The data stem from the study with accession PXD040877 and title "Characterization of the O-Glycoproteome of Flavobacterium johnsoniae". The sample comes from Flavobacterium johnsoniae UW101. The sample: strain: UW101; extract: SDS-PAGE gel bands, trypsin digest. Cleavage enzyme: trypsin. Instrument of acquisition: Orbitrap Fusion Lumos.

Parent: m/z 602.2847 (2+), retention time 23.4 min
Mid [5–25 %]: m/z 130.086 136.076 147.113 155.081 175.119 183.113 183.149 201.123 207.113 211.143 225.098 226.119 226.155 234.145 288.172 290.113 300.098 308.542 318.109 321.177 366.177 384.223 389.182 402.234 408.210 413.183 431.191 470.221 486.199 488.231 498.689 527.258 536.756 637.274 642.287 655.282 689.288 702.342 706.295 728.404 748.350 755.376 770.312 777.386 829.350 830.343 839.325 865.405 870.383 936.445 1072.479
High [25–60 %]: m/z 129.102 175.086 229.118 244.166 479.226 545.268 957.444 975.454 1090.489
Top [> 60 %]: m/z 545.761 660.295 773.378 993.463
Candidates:
* IDW(+15.99)LDHSSSK - probable
Modified residues: oxidation on W3
Chemical formula: C52H78N14O19
Calculated monoisotopic mass: 1202.5568 Da
Mass error: -1.6 ppm
Bonds covered: 9 of 9
Organism: Flavobacterium johnsoniae
Stretches of unproven order: none
Peak annotations:
147.113  y1
234.145  y2
321.177  y3
408.210  y4
545.268  y5
660.295  y6
773.378  y7
975.454  y8
488.231  y8++
1090.489  y9
229.118  b2
431.191  b3
129.102  y1-H2O
130.086  y1-NH3
527.258  y5-H2O
642.287  y6-H2O
755.376  y7-H2O
957.444  y8-H2O
479.226  y8-H2O++
1072.479  y9-H2O
413.183  b3-H2O
201.123  a2
225.098  HS internal
290.113  DW(+15.99)-CO internal
318.109  DW(+15.99) internal
366.177  LDH internal